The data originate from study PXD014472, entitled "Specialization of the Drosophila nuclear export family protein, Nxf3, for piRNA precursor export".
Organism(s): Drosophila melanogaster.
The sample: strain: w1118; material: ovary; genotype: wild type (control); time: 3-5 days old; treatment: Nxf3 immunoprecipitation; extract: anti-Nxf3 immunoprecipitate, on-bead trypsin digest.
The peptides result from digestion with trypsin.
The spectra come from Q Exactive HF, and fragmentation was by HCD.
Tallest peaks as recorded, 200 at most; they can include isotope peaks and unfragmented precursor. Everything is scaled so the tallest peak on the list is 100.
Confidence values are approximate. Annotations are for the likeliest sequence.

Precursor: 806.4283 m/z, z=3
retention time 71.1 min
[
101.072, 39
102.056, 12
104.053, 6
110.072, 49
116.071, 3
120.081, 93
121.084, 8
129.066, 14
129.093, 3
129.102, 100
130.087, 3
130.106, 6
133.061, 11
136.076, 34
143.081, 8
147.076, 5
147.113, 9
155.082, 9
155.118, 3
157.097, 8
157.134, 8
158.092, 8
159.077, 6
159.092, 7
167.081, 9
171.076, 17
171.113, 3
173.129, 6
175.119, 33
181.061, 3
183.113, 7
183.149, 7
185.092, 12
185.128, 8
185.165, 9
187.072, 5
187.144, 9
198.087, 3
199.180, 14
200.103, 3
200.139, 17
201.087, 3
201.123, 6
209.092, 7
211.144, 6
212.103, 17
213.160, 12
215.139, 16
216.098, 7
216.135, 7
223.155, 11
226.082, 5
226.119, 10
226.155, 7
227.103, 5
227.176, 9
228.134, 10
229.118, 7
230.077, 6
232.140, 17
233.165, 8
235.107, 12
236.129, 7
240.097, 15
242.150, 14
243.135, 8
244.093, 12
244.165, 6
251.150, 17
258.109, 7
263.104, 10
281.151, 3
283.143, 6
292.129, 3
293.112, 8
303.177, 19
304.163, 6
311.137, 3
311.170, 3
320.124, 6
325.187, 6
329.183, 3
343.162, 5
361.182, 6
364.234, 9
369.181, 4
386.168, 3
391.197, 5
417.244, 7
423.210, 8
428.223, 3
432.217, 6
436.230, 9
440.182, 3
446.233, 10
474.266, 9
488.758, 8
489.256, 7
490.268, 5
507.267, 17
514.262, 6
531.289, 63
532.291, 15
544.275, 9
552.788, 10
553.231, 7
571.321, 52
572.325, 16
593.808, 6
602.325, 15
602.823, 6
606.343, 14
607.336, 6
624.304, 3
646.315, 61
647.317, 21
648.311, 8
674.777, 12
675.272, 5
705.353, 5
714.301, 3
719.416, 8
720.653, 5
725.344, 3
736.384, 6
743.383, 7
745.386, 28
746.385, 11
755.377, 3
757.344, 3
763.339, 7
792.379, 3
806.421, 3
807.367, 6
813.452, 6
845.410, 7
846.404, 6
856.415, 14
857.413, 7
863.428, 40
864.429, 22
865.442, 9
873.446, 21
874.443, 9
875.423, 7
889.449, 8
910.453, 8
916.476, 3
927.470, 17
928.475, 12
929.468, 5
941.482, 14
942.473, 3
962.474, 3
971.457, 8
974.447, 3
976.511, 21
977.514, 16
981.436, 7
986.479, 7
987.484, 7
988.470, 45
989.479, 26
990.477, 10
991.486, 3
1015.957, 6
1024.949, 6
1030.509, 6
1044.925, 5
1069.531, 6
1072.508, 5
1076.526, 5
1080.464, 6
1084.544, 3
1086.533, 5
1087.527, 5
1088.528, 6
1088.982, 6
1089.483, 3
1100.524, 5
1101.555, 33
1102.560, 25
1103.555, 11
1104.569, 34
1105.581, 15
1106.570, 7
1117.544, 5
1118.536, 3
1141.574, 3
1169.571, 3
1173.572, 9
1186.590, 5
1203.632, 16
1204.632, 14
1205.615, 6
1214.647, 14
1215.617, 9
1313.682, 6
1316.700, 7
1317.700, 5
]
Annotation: 120.081 = Imm-F; 531.289 = y4+; 646.315 = y5+; 988.470 = y8+; 863.428 = b8+; 101.072 = Imm-Q; 1104.569 = b10+; 1101.555 = y9+; 175.119 = y1+; 745.386 = y6+; 989.479 = y8+ isotope; 1102.560 = y9+ isotope; 864.429 = b8+ isotope; 976.511 = b9+; 873.446 = y7+; 647.317 = y5+ isotope; 1203.632 = b11+; 977.514 = b9+ isotope; 1105.581 = b10+ isotope; 602.325 = b11++; 532.291 = y4+ isotope; 1204.632 = b11+ isotope; 856.415 = y7-NH3+; 1214.647 = y10+; 102.056 = Imm-E; 1103.555 = y9+ 2nd isotope; 746.385 = y6+ isotope; 552.788 = b10++; 990.477 = y8+ 2nd isotope; 874.443 = y7+ isotope; 544.275 = b10-NH3++; 121.084 = Imm-F isotope; 423.210 = b8-H2O++; 158.092 = y1-NH3+; 488.758 = b9++; 845.410 = b8-H2O+; 417.244 = y3+; 857.413 = y7-NH3+ isotope; 489.256 = b9++ isotope; 432.217 = b8++; 593.808 = b11-NH3++; 304.163 = y2+; 602.823 = b11++ isotope; 514.262 = y4-NH3+; 813.452 = y14++; 391.197 = b3+; 490.268 = b4+; 343.162 = int(DQV); 705.353 = b6+; 428.223 = y7-H2O++; 991.486 = y8+ 3rd isotope
Best match: KFDVNTSAIQVLIDQVN(deam)NLER (confidence 95%)
Theoretical neutral mass: 2416.2598 Da; Explained intensity: 42%; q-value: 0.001; Protein's organism: Drosophila melanogaster; Measured neutral mass: 2416.263 Da; Order not shown by the fragments: K1-D3, N5-T6